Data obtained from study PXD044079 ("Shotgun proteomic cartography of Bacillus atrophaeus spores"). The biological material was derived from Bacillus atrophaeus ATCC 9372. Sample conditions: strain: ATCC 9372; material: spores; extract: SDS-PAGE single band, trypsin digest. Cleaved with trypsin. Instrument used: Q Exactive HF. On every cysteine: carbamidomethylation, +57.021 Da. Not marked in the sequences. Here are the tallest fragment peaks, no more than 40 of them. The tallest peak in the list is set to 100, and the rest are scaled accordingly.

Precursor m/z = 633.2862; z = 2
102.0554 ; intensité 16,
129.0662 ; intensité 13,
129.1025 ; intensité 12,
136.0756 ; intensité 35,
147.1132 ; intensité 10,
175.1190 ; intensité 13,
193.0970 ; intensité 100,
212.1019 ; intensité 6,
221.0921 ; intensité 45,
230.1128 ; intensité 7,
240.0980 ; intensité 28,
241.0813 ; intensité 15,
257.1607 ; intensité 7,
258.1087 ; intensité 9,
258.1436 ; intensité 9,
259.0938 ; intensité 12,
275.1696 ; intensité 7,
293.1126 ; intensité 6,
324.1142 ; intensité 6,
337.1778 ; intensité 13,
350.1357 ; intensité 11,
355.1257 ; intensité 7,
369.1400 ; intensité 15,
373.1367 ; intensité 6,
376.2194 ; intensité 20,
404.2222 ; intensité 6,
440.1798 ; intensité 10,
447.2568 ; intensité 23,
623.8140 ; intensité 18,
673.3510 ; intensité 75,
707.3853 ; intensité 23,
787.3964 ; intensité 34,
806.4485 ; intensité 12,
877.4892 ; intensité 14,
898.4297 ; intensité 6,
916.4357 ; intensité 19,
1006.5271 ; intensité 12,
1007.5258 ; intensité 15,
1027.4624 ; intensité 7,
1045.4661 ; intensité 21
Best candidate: GYEENPEATQK
Estimated probability: 0.99
Molecular formula: C53H80N14O22 | Calculated mass: 1264.5572 Da | Error: +0.5 ppm | Backbone bonds with an ion: 8 of 10 | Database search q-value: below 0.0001 | Source protein: Acyl-CoA ligase (BATR1942_20805, A0ABM5M4F2) | Residues: 364-374 | Protein's organism: Bacillus atrophaeus
Annotation:
a2 193.0970
y6 673.3510
b2 221.0921
Y immonium 136.0756
y7 787.3964
y4 447.2568
y9 1045.4661
y3 376.2194
y8 916.4357
E immonium 102.0554
EE-H2O internal 241.0813
y6^2+ 337.1778
y1-H2O 129.1025
EE internal 259.0938
b3 350.1357
y1 147.1132
y2-NH3 258.1436
TQ internal 230.1128
y2-H2O 257.1607
y2 275.1696
y9-H2O 1027.4624
EEN-H2O internal 355.1257
y8-H2O 898.4297
YE internal 293.1126
NP internal 212.1019
EEN internal 373.1367
Looks chimeric with: EQEAVFQKER [z=2] - y1 175.1190, b2 258.1087, y5 707.3853, y6 806.4485, y7 877.4892, y8 1006.5271